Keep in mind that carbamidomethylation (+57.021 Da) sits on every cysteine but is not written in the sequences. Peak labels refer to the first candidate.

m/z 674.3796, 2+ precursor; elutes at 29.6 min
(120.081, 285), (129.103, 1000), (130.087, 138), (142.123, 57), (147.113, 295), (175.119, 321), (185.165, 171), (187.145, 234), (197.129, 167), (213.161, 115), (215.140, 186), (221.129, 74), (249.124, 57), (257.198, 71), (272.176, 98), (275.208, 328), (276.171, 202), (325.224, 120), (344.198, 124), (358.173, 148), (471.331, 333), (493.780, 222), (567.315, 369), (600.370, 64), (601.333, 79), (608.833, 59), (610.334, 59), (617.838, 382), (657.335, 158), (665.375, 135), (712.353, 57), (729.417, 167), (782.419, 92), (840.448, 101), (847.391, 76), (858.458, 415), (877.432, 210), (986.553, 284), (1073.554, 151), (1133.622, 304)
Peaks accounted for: 147.113 = y1 +K | 275.208 = y2 +K | 471.331 = y4 +PV | 600.370 = y5 +E | 729.417 = y6 +E | 858.458 = y7 +E | 986.553 = y8 +K | 493.780 = y8^2 | 1133.622 = y9 +F | 567.315 = y9^2 | 617.838 = y10^2 +T | 215.140 = b2 +IT | 877.432 = b7 | 1073.554 = b9 +PV | 601.333 = b10^2 +K | 129.103 = y1-H2O | 130.087 = y1-NH3 | 257.198 = y2-H2O | 840.448 = y7-H2O | 608.833 = y10-H2O^2 | 197.129 = b2-H2O | 344.198 = b3-H2O | 187.145 = a2 | 665.375 = p-H2O^2 | 221.129 = internal-TF-CO | 249.124 = internal-TF | 276.171 = internal-FK | 325.224 = internal-PVK | 120.081 = imm. F
Shortlist: {"ITFKEEEPVKK": "very strong"}
Calculated mass: 1346.7446 Da
Matched intensity: 83%
Bonds covered: 9 of 10
Observed mass: 1346.745 Da
Residues the ladder does not order: P8-V9

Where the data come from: In terms of species, the sample is from Homo sapiens. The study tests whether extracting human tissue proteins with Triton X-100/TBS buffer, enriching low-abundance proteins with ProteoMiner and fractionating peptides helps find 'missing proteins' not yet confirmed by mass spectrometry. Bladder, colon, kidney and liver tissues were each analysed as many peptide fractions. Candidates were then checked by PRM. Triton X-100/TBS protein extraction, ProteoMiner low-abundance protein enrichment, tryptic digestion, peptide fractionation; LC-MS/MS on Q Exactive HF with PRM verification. The sample: material: kidney tissue; method: LC-MS/MS, Q Exactive HF. The fragmentation method was HCD.